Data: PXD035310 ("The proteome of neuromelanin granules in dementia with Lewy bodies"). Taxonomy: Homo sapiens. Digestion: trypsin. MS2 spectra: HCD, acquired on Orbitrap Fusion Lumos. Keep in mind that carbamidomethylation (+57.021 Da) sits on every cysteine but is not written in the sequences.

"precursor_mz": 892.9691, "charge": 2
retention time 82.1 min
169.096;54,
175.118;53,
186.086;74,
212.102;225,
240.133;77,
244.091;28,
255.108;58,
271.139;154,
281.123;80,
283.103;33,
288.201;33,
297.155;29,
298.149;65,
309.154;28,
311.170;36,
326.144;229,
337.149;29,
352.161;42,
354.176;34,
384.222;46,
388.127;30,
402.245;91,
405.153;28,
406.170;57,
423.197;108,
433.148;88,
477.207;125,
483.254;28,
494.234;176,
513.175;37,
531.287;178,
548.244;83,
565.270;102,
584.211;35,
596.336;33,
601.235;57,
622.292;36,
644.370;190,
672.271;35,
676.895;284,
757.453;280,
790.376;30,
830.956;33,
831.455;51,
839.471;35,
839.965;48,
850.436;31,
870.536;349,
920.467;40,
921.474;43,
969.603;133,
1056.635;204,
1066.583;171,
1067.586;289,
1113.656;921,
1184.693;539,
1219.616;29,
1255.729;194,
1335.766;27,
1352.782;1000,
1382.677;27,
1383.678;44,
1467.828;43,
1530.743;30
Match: no reliable match
Observed mass: 1783.924 Da